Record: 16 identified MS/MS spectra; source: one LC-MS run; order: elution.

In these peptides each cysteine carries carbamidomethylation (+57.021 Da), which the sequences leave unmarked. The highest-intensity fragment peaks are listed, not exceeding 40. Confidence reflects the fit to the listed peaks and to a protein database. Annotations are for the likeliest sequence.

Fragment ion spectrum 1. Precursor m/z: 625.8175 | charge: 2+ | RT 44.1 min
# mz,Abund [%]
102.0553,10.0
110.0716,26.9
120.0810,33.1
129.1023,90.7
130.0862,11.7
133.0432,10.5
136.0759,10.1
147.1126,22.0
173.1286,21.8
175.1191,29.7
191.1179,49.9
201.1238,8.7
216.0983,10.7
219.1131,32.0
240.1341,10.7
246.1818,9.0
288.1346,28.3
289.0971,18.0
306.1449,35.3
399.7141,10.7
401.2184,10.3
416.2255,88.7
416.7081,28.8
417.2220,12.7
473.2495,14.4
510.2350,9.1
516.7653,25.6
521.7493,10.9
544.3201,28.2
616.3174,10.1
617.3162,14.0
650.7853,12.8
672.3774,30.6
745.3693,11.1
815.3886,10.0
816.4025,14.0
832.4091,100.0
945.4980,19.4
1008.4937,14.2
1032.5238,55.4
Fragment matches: Imm-F (120.08), Imm-C(cam) (133.04), internal-SI-CO (173.13), y1 (175.12), a2 (191.12), internal-SI (201.12), b2 (219.11), b3-H2O (288.13), internal-CQ (289.10), b3 (306.14), b4-H2O (401.22), y4 (416.23), y7^2 (416.71), y8^2 (473.25), y9^2 (516.77), y5 (544.32), y6 (672.38), y7-NH3 (815.39), y7 (832.41), y8 (945.50), y9 (1032.52)
Leading candidate: AFSICQKPSGR - confident
Elemental formula: C53H87N17O16S
Precursor neutral mass: 1249.620 Da
Order not shown by the fragments: A1-F2, P8-G10

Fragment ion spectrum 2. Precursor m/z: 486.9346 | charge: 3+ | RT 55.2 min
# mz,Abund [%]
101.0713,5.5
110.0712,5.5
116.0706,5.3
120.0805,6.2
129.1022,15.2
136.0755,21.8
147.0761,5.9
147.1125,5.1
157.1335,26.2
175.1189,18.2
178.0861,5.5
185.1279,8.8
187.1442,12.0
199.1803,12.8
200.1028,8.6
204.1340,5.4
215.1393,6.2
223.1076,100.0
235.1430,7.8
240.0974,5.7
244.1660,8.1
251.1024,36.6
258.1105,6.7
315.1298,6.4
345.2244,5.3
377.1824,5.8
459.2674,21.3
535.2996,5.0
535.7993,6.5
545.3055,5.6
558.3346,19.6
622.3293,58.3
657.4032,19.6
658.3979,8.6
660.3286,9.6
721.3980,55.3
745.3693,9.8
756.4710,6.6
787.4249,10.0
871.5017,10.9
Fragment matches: Imm-Q (101.07), a2 (147.08), y1 (175.12), b3-H2O (258.11), y10^2 (535.80), y5 (558.33), y6 (657.40), y7 (756.47), y8 (871.50)
Leading candidate: SSTLAQDVVASKPR - fairly confident
Elemental formula: C61H107N19O22
Precursor neutral mass: 1457.782 Da
Order not shown by the fragments: S1-L4, A5-Q6, A10-P13

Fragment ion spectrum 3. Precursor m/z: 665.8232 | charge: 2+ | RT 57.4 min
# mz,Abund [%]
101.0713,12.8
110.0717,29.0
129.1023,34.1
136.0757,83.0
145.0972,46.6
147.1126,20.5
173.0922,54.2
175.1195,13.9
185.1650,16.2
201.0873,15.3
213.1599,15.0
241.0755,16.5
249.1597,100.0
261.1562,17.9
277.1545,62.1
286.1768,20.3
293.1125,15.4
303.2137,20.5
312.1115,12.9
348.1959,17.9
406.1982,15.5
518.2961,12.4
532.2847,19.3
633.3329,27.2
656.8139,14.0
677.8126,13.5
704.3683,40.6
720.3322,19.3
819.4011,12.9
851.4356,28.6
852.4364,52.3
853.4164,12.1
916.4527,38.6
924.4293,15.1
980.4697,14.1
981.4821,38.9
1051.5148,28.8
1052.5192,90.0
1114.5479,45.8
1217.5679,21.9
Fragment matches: a1 (101.07), y1-H2O (129.10), y1 (147.11), y2 (261.16), parent-H2O^2 (656.81), y6 (720.33), y7 (819.40), y8 (916.45)
Leading candidate: QGGATPVASDWNK - fairly confident
Elemental formula: C57H87N17O20
Precursor neutral mass: 1329.632 Da
Order not shown by the fragments: Q1-T5, A8-W11

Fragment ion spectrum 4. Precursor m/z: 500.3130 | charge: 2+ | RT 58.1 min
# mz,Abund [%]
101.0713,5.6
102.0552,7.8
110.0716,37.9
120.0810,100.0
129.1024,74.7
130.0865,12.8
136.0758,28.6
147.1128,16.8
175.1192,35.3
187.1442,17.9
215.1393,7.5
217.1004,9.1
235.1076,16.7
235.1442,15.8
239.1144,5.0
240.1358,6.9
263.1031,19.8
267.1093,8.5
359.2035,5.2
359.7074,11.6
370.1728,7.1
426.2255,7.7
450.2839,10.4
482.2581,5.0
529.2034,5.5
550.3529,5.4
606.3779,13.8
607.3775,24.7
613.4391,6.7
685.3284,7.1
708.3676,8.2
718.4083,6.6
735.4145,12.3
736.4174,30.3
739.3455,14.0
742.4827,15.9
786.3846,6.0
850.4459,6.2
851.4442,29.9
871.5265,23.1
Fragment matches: Imm-E (102.06), y1 (175.12), b2-H2O (240.14), b4-H2O (482.26), y5 (613.44), y6 (742.48), y7 (871.53)
Leading candidate: KEEILVIR - fairly confident
Elemental formula: C45H82N12O13
Precursor neutral mass: 998.611 Da
Order not shown by the fragments: I4-I7

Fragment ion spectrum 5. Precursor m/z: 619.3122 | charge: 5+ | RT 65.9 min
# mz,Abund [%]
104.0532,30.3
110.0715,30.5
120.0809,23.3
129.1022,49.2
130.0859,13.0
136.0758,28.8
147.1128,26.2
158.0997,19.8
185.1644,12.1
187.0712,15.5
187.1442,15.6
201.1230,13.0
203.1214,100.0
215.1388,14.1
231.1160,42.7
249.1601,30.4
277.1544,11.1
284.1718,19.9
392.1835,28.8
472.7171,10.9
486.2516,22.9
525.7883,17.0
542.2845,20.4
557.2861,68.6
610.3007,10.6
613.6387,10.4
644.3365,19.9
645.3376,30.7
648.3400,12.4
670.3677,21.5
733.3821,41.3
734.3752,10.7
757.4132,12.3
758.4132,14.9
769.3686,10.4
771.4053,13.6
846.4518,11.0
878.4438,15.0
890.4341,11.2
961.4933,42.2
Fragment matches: Imm-M (104.05), Imm-H (110.07), y1-H2O (129.10), y1-NH3 (130.09), y1 (147.11), internal-GE (187.07), internal-TI-CO (187.14), a2 (203.12), internal-TI (215.14), b2 (231.12), y2 (284.17), y4 (486.25), y11^2 (542.28), y5 (557.29), y6 (670.37)
Leading candidate: MVLETGKHPGELKDQVCSPGGTTIAAMHK - fairly confident
Elemental formula: C131H218N38O42S3
Precursor neutral mass: 3091.525 Da
Order not shown by the fragments: M1-V2, L3-S18, P19-T23, A26-M27

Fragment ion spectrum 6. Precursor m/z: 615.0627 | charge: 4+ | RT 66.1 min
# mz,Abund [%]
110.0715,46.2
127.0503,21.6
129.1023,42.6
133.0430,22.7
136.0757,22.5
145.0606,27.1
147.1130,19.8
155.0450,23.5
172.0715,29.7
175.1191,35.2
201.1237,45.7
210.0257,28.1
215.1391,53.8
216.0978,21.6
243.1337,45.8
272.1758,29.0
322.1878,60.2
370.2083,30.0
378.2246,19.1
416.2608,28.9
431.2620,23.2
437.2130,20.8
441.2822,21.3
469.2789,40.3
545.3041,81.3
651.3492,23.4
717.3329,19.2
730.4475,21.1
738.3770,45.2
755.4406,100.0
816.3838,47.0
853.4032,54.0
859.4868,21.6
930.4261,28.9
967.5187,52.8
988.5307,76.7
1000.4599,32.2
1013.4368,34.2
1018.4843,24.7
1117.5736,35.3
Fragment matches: Imm-H (110.07), Imm-Y (136.08), b2-NH3 (155.05), b2 (172.07), y1 (175.12), y6^2 (378.22), y3 (416.26), y4 (545.30), y6 (755.44), y8 (967.52)
Leading candidate: GNTYAQHTLPAHAQPDPIEIQR - fairly confident
Elemental formula: C107H165N33O34
Precursor neutral mass: 2456.222 Da
Order not shown by the fragments: G1-N2, T3-Q14, P15-D16, P17-I18, I20-Q21

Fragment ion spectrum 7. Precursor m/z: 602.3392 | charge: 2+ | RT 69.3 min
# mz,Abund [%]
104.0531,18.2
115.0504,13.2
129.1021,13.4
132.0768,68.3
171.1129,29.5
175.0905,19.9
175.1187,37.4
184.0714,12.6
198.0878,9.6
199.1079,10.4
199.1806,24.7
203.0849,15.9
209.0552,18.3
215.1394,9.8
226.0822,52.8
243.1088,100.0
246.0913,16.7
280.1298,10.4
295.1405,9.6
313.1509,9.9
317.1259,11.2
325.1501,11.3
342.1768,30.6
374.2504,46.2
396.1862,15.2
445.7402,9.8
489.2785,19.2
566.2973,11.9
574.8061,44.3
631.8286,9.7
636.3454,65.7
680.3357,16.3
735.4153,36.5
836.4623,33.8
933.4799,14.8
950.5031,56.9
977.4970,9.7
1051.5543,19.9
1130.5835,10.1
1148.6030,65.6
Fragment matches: y1-H2O (129.10), a2 (199.18), y8^2 (445.74), y6 (680.34), y9 (977.50)
Leading candidate: LISPIYNQAGK - fairly confident
Elemental formula: C55H90N14O16
Precursor neutral mass: 1202.664 Da
Order not shown by the fragments: P4-I5, Y6-K11
Looks chimeric with: NQVAMNPTNTVFDAKR [z=3] - y1 (175.12), b2 (243.11), b3 (342.18), y3 (374.25), y4 (489.28), y5 (636.35), y6 (735.42), y7 (836.46), y8 (950.50), y9 (1051.55), y10 (1148.60)

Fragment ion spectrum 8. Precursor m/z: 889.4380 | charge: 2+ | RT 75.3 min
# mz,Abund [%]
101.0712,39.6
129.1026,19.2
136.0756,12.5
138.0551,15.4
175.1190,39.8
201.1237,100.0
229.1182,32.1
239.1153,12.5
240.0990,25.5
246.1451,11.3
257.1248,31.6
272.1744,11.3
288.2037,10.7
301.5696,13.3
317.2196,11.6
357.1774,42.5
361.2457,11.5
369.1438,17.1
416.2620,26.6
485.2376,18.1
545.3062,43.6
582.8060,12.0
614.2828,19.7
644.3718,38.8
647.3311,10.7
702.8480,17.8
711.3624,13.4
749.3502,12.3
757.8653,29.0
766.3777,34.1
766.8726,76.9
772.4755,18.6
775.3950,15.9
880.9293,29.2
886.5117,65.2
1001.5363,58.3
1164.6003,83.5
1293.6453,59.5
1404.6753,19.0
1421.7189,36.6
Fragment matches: Imm-Q (101.07), Imm-Y (136.08), y1 (175.12), a2 (201.12), b2 (229.12), internal-QQ (257.12), y2 (288.20), b3 (357.18), y3 (416.26), b4 (485.24), y4 (545.31), y9^2 (582.81), b5 (614.28), y5 (644.37), y10^2 (647.33), y11-NH3^2 (702.85), y11^2 (711.36), y12-H2O^2 (766.38), y12-NH3^2 (766.87), y6 (772.48), y12^2 (775.40), parent-NH3^2 (880.93), y7 (886.51), y8 (1001.54), y9 (1164.60), y10 (1293.65), y11-NH3 (1404.68), y11 (1421.72)
Leading candidate: DIQQEYDNKVEQIR - confident
Elemental formula: C75H120N22O28
Precursor neutral mass: 1776.861 Da
Order not shown by the fragments: D1-I2

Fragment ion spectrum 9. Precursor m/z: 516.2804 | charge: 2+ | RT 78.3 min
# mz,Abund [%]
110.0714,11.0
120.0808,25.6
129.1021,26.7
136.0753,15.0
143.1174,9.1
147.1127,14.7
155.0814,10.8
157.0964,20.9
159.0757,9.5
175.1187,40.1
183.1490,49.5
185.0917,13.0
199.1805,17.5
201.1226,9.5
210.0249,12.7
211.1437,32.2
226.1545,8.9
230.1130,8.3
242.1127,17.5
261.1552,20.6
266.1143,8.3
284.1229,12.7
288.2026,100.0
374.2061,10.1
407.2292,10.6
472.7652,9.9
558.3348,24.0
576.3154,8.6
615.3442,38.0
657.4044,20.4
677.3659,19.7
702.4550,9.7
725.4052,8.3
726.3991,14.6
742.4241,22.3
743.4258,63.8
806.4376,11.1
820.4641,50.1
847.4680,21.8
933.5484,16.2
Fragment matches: y1-H2O (129.10), y1 (147.11), a2 (157.10), b2 (185.09), b3 (242.11), y3 (261.16), y10^2 (472.77), y6 (576.32), y7 (677.37), y9 (847.47)
Leading candidate: SPGLTAMIGGK - confident
Elemental formula: C44H78N12O14S
Precursor neutral mass: 1030.546 Da
Order not shown by the fragments: A6-I8

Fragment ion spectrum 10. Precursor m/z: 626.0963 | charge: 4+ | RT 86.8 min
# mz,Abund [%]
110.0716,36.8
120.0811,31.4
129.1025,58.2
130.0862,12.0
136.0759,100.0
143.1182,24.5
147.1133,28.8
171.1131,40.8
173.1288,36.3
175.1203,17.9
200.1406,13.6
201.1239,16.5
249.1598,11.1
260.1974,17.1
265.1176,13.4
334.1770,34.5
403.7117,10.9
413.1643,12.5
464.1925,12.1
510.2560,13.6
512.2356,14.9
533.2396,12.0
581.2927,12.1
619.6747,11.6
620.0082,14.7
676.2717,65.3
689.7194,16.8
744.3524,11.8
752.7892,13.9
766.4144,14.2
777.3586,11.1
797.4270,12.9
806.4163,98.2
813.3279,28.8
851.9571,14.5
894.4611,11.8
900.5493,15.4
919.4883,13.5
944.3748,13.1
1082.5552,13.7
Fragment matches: Imm-H (110.07), y1-H2O (129.10), y1-NH3 (130.09), Imm-Y (136.08), a2 (143.12), y1 (147.11), b2 (171.11), y2 (260.20), b3 (334.18), y17^3 (619.67), y17^3 M+1 (620.01), y19^3 (689.72), y8 (900.55)
Leading candidate: LGYTPLHQAAQQGHVNVVNTLLK - fairly confident
Elemental formula: C112H181N33O32
Precursor neutral mass: 2500.356 Da
Order not shown by the fragments: L1-G2, P5-L6, H7-V15, N16-L21
Looks chimeric with: LGTTMDQWMHPDRCE [z=3] - y3 (464.19), y5 (676.27), y6 (813.33), y7 (944.37)

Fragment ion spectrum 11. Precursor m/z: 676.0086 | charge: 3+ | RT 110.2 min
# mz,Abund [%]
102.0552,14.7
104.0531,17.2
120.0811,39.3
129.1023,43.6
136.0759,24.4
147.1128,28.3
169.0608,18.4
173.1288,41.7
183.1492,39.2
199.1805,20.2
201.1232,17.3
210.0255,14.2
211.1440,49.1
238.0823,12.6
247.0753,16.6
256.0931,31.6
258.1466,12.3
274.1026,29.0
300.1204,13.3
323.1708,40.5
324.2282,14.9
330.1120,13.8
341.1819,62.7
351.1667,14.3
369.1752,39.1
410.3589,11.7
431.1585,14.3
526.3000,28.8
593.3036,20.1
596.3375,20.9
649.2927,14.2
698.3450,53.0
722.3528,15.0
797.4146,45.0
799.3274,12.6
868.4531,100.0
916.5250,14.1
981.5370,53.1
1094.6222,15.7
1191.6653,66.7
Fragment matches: a1 (102.06), Imm-M (104.05), y1-H2O (129.10), y1 (147.11), b2-H2O (169.06), internal-SI-CO (173.13), internal-PL-CO (183.15), internal-SI (201.12), internal-PL (211.14), internal-MD (247.08), b3-H2O (256.09), y2-H2O (258.15), b3 (274.10), internal-PLI (324.23), b4-H2O (369.18), y4 (526.30), y11^2 (596.34), y6 (698.35), y7 (797.41), y8 (868.45), y9 (981.54), y10 (1094.62), y11 (1191.67)
Leading candidate: EGSIMDTTPLIAVGDHIEK - confident
Elemental formula: C87H144N22O31S
Precursor neutral mass: 2025.004 Da
Order not shown by the fragments: E1-S3, I4-T8, G14-D15, H16-E18

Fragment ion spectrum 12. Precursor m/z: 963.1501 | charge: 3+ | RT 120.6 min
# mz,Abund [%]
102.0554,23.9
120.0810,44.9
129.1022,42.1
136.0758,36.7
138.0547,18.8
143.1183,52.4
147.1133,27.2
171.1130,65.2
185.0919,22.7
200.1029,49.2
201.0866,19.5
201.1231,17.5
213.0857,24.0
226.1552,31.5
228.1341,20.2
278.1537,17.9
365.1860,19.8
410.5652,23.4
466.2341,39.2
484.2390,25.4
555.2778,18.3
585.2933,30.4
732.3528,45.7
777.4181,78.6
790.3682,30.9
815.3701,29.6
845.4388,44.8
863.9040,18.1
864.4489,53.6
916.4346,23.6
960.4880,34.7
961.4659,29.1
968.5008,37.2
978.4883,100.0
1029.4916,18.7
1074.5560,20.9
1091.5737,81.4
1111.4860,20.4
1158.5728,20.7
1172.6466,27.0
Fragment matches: Imm-E (102.06), Imm-F (120.08), y1-H2O (129.10), Imm-Y (136.08), a2 (143.12), y1 (147.11), b2 (171.11), internal-SP (185.09), internal-DP (213.09), internal-PK (226.16), internal-IN (228.13), y2 (278.15), y3 (365.19), y4 (466.23), b5-H2O (484.24), b6-H2O (555.28), internal-PKTEEF (732.35), y7 (777.42), y8 (864.45), y9-H2O (960.49), y9-NH3 (961.47), y17^2 (968.50), y9 (978.49), y10-NH3 (1074.56), y10 (1091.57)
Leading candidate: GLETTATYDPKTEEFIINSPTLTSMK - fairly confident
Elemental formula: C127H203N29O45S
Precursor neutral mass: 2886.428 Da
Order not shown by the fragments: G1-L2, E3-D9, P10-I16, P20-L22

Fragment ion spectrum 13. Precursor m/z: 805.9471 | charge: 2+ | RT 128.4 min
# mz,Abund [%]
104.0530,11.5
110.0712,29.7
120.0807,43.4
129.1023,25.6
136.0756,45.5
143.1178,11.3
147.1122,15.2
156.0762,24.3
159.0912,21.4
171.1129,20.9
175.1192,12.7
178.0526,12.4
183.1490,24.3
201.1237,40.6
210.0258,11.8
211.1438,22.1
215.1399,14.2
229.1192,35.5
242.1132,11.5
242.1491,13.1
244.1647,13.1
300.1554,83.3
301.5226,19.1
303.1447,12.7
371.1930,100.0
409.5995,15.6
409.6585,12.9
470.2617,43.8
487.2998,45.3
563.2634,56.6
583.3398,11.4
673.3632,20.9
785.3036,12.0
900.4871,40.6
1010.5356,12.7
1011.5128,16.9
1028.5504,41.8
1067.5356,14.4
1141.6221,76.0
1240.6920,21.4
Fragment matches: y1-H2O (129.10), internal-AV-CO (143.12), y1 (147.11), internal-AV (171.11), a2 (201.12), b2 (229.12), internal-IQ (242.15), y2 (244.16), b3 (300.16), b4 (371.19), b5 (470.26), y4 (487.30), b6 (583.34), y6 (673.36), y8 (900.49), y9-H2O (1010.54), y9-NH3 (1011.51), y9 (1028.55), y10 (1141.62), y11 (1240.69)
Leading candidate: DLAAVIQNIADSRPK - confident
Elemental formula: C69H119N21O23
Precursor neutral mass: 1609.880 Da
Order not shown by the fragments: D1-L2, N8-I9, A10-D11, S12-R13

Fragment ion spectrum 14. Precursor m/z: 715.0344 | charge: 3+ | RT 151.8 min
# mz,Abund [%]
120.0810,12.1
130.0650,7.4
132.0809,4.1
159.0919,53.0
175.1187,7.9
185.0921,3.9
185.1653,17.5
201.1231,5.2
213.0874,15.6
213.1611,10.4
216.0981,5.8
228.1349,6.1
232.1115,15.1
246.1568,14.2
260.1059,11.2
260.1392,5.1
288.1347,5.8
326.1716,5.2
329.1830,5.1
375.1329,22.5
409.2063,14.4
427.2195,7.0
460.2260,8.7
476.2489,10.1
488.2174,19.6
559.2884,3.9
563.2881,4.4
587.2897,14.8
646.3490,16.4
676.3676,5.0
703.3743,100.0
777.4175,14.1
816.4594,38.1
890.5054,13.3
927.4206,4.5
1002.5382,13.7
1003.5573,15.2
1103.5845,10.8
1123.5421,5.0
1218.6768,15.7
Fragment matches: Imm-W (159.09), y1 (175.12), internal-PD-CO (185.09), internal-IV-CO (185.17), internal-PD (213.09), internal-IV (213.16), internal-VQ (228.13), a2 (232.11), y2 (246.16), b2 (260.11), internal-TW-CO (260.14), internal-TW (288.13), internal-PDI (326.17), internal-GGIT (329.18), b3 (375.13), internal-PDIT (427.22), a4 (460.23), y4 (476.25), b4 (488.22), a5 (559.29), b5 (587.29), y6 (646.35), y7 (703.37), y8 (816.46), b8 (927.42), y9 (1002.54), y10 (1103.58), b10-H2O (1123.54)
Leading candidate: CVDIVQPDITWLGGITEAR - confident
Elemental formula: C94H151N25O30S
Precursor neutral mass: 2142.081 Da
Order not shown by the fragments: C1-V2, Q6-D8, G14-I15, T16-E17

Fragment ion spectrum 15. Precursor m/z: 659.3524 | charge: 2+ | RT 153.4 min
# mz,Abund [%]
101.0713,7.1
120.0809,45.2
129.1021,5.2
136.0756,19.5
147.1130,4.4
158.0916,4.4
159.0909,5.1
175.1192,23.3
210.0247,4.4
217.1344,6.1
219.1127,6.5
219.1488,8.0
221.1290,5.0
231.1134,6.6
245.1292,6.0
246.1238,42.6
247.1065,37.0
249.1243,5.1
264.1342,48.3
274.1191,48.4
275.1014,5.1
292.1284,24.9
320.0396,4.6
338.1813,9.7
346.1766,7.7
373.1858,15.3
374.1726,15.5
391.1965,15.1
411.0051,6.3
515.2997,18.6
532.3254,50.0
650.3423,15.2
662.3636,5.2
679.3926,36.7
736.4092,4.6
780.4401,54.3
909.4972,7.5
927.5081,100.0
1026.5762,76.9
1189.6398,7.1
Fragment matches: a1 (101.07), Imm-F (120.08), Imm-Y (136.08), y1-NH3 (158.09), y1 (175.12), internal-FP-CO (217.13), internal-FT-CO (221.13), internal-FT-H2O (231.11), internal-FP (245.13), internal-FT (249.12), a2 (264.13), b2-H2O (274.12), b2-NH3 (275.10), b2 (292.13), internal-TFP (346.18), b3-H2O (373.19), b3-NH3 (374.17), b3 (391.20), y4-NH3 (515.30), y4 (532.33), parent-H2O^2 (650.34), y5-NH3 (662.36), y5 (679.39), y6 (780.44), y7-H2O (909.50), y7 (927.51), y8 (1026.58), y9 (1189.64)
Leading candidate: QYVFTFPFLR - confident
Elemental formula: C67H92N14O14
Precursor neutral mass: 1316.690 Da
Order not shown by the fragments: P7-L9

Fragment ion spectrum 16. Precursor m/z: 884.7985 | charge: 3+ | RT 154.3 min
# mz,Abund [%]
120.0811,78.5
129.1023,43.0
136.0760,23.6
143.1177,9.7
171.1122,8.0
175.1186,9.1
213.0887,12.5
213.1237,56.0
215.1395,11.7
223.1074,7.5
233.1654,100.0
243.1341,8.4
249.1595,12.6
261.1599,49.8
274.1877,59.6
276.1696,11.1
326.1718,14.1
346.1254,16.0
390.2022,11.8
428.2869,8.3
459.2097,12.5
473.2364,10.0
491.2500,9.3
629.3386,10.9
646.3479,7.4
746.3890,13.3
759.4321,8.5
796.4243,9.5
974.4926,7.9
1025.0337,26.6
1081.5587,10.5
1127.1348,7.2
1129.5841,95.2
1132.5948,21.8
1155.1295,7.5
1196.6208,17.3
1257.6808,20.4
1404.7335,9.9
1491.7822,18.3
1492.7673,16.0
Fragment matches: Imm-F (120.08), internal-LG-CO (143.12), internal-LG (171.11), y1 (175.12), internal-TL (215.14), a2 (233.17), internal-LE (243.13), b2 (261.16), y2 (274.19), internal-FK (276.17), internal-TED (346.13), b3 (390.20), internal-LTED (459.21), b4-H2O (473.24), b4 (491.25), y12^2 (629.34), y6 (646.35), y14^2 (746.39), y7 (759.43), y18^2 (974.49), y19^2 (1025.03), y20^2 (1081.56), y11 (1129.58), b21^2 (1132.59), y22^2 (1196.62), y12 (1257.68), y13 (1404.73), y14 (1491.78)
Leading candidate: FLETLTEDIVSFKPSGELGLSDVR - confident
Elemental formula: C119H190N28O40
Precursor neutral mass: 2651.374 Da
Order not shown by the fragments: F1-L2, E7-V10, P14-E17, G19-S21

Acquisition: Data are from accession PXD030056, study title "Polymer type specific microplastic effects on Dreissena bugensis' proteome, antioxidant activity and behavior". Taxonomy: Dreissena rostriformis bugensis. Quagga mussels (Dreissena bugensis) were exposed for nine days to microplastic particles of polyamide, polyethylene terephthalate, polystyrene or polylactic acid, or to ground mussel shell as a natural particle control. Behaviour, antioxidant enzyme activity and the digestive gland proteome were compared between exposure groups. Experimental condition: material: digestive gland. The digesting enzyme was trypsin. The experiment used Q Exactive HF-X as its mass spectrometer.